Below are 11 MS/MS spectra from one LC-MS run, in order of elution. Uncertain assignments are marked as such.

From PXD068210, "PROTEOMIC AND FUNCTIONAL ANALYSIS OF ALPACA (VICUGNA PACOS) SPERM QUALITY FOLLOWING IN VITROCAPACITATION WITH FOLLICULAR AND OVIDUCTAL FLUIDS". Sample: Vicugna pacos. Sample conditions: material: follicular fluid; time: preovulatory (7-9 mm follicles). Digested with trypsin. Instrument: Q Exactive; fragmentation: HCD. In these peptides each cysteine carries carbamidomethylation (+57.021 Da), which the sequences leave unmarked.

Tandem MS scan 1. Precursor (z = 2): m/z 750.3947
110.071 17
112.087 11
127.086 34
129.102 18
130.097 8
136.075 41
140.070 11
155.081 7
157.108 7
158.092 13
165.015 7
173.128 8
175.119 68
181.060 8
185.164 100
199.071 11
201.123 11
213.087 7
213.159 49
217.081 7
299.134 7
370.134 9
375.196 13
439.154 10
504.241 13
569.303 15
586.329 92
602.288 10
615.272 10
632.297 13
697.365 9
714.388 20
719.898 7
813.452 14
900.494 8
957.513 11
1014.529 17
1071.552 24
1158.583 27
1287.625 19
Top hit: LVESGGGSVQPGGSLR (0.75)
Observed mass: 1498.775 Da
Labelled peaks: y1 = 175.12, y6 = 586.33, y7 = 714.39, y8 = 813.45, y9 = 900.49, y10 = 957.51, y11 = 1014.53, y12 = 1071.55, y13 = 1158.58, y14 = 1287.63, b2 = 213.16, y1-H2O = 157.11, y1-NH3 = 158.09, y6-NH3 = 569.30, y7-NH3 = 697.37, a2 = 185.16, PG-CO internal = 127.09, PG internal = 155.08, SL-CO internal = 173.13, ES-H2O internal = 199.07, SL internal = 201.12, ES internal = 217.08, PGGS internal = 299.13, imm R-NH3 = 112.09

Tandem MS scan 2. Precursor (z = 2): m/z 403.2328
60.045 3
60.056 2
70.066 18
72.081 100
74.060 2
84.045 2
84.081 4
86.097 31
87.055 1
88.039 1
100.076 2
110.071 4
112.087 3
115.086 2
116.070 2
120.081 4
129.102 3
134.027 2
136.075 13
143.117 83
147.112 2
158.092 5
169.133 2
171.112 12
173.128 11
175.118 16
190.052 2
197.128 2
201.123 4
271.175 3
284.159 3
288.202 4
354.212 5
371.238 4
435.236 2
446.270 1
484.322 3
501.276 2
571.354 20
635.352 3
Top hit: AVSLM[+15.9949]LR (0.45)
Observed mass: 804.451 Da
Labelled peaks: y1 = 175.12, y2 = 288.20, y3 = 435.24, y5 = 635.35, b2 = 171.11, y1-NH3 = 158.09, y2-NH3 = 271.18, y3-CH4SO = 371.24, y4-CH4SO = 484.32, y5-CH4SO = 571.35, a2 = 143.12, SL-CO internal = 173.13, SL internal = 201.12, imm S = 60.05, imm V = 72.08, imm L/I = 86.10, imm R-NH3 = 112.09

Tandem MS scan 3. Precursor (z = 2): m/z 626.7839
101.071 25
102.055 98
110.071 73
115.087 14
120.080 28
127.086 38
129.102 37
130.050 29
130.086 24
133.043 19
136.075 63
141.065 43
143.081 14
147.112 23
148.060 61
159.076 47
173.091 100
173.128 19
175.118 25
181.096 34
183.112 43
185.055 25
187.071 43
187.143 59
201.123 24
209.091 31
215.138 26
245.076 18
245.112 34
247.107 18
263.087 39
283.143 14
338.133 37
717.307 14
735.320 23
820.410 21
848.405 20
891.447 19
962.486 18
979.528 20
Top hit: RPCFSSLAADE (0.85)
Organism: Vicugna pacos
Observed mass: 1251.553 Da
Residues the ladder does not order: R1-S6
Labelled peaks: y1 = 148.06, y2 = 263.09, b6 = 735.32, b7 = 848.41, y1-H2O = 130.05, y2-H2O = 245.08, b6-H2O = 717.31, a7 = 820.41, imm E = 102.06, imm F = 120.08, imm C(cam) = 133.04

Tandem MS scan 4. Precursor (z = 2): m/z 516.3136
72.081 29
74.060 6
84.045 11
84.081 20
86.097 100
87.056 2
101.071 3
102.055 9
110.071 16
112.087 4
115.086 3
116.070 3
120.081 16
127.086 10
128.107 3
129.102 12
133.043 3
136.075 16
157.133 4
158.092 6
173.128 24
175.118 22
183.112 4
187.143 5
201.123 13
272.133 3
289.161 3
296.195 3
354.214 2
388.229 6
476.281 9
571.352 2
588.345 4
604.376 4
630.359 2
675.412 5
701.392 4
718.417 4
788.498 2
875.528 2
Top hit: unknown
Observed mass: 1030.613 Da

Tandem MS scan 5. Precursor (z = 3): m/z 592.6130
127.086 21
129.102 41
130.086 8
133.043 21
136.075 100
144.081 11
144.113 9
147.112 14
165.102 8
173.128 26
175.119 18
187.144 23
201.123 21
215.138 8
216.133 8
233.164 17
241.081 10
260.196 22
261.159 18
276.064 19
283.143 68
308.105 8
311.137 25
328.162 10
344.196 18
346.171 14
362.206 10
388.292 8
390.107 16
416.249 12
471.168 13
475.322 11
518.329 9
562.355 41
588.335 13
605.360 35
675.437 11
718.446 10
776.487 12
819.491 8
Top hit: YFCDNQETISSK[+43.0058]LK (0.70)
Observed mass: 1774.817 Da
Labelled peaks: y1 = 147.11, y2 = 260.20, y4 = 518.33, y5 = 605.36, y6 = 718.45, y7 = 819.49, b2 = 311.14, b3 = 471.17, y1-H2O = 129.10, y1-NH3 = 130.09, y5-NH3 = 588.34, a2 = 283.14, IS-CO internal = 173.13, TI-CO internal = 187.14, IS internal = 201.12, TI internal = 215.14, CD internal = 276.06, FC internal = 308.11, SSK[+43.0058]-H2O internal = 328.16, SSK[+43.0058] internal = 346.17, CDN internal = 390.11, imm C(cam) = 133.04, imm Y = 136.08

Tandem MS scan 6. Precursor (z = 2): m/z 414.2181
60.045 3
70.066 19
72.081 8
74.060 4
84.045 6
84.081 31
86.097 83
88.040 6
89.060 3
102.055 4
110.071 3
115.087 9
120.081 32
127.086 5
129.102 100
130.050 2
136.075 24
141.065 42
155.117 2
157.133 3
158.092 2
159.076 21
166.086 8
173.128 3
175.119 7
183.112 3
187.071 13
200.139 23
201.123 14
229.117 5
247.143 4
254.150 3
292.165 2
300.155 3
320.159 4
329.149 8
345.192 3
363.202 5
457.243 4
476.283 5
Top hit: ADLAKYF (0.35)
Observed mass: 826.422 Da
Labelled peaks: y1 = 166.09, y2 = 329.15, y3 = 457.24, b2 = 187.07, b3 = 300.16, a2 = 159.08, AKY internal = 363.20, LAKY internal = 476.28, imm K-NH3 = 84.08, imm L/I = 86.10, imm D = 88.04, imm F = 120.08, imm Y = 136.08

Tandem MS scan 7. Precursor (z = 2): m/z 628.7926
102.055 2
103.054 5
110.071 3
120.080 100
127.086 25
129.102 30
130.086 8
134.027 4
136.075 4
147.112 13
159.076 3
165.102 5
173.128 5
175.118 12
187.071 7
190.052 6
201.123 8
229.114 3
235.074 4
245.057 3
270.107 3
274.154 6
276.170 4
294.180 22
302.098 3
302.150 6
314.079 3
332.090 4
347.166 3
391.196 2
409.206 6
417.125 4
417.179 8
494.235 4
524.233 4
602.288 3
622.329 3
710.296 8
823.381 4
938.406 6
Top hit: FK[+43.0058]DLGEDDFK (0.60); or [+43.0058]-FKDLGEDDFK (0.25)
Organism: Vicugna pacos
Observed mass: 1255.571 Da
Labelled peaks, taking the likeliest candidate: y1 = 147.11, y2 = 294.18, y3 = 409.21, y4 = 524.23, y6 = 710.30, y7 = 823.38, y8 = 938.41, y1-H2O = 129.10, y1-NH3 = 130.09, y2-H2O = 276.17, y3-H2O = 391.20, b2-NH3 = 302.15, b3-NH3 = 417.18, GE-CO internal = 159.08, GE internal = 187.07, GED internal = 302.10, GEDD internal = 417.13, imm E = 102.06, imm F = 120.08

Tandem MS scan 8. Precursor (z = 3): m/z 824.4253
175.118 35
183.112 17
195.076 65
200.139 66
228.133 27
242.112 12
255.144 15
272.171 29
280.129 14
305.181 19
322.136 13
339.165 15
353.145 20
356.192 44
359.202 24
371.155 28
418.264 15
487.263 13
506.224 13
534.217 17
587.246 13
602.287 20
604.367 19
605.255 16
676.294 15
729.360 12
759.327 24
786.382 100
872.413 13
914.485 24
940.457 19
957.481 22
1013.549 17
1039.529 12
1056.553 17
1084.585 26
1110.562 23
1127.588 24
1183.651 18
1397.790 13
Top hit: no confident match
Observed mass: 2470.254 Da

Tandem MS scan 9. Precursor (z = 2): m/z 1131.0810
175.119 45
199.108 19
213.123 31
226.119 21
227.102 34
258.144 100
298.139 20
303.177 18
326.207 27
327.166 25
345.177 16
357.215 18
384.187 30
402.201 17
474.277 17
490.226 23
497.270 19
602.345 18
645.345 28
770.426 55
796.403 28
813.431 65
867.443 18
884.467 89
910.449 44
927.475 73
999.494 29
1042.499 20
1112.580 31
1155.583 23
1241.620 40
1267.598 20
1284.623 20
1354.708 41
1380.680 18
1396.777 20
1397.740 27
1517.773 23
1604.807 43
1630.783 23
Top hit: unknown
Observed mass: 2260.147 Da

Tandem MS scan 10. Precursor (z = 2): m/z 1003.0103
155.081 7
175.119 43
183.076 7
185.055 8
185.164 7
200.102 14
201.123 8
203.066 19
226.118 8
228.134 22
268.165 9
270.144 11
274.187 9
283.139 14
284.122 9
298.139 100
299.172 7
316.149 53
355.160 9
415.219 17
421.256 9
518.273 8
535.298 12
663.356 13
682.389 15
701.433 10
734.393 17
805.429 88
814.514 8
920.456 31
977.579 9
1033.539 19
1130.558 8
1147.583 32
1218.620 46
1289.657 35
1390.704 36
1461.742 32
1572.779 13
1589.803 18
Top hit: DSLVQATAANLDAAQNFVR picked at isotope +1 (0.99)
Organism: Vicugna pacos
Observed mass: 2004.006 Da (M+1 peak)
Residues the ladder does not order: D1-S2
Labelled peaks: y1 = 175.12, y2 = 274.19, y3 = 421.26, y4 = 535.30, y5 = 663.36, y6 = 734.39, y7 = 805.43, y8 = 920.46, y9 = 1033.54, y10 = 1147.58, y11 = 1218.62, y12 = 1289.66, y13 = 1390.70, y14 = 1461.74, y15 = 1589.80, b2 = 203.07, b3 = 316.15, b4 = 415.22, y4-NH3 = 518.27, y10-NH3 = 1130.56, y15-NH3 = 1572.78, b2-H2O = 185.06, b3-H2O = 298.14, QA internal = 200.10, SL internal = 201.12, VQ internal = 228.13, VQA internal = 299.17

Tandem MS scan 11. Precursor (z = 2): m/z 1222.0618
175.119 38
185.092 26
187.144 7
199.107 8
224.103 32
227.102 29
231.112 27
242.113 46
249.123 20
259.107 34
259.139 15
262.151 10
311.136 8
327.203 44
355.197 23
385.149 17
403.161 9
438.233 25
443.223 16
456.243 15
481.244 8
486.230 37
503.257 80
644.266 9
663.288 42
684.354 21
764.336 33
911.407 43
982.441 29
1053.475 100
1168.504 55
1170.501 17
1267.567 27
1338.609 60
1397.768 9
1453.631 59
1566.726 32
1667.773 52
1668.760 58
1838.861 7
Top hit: EFGSPSGITLDAVDAAFTCPGSSR picked at isotope +1 (0.99)
Organism: Vicugna pacos
Observed mass: 2442.109 Da (M+1 peak)
Residues the ladder does not order: E1-I8, P20-S22
Labelled peaks: y1 = 175.12, y2 = 262.15, y5 = 503.26, y6 = 663.29, y7 = 764.34, y8 = 911.41, y9 = 982.44, y10 = 1053.48, y11 = 1168.50, y12 = 1267.57, y13 = 1338.61, y14 = 1453.63, y15 = 1566.73, y16 = 1667.77, y5-NH3 = 486.23, b2-H2O = 259.11, b4-H2O = 403.16, b7-H2O = 644.27, a2 = 249.12, SP internal = 185.09, GSP-H2O internal = 224.10, GSP internal = 242.11, PSGI internal = 355.20, PSGIT internal = 456.24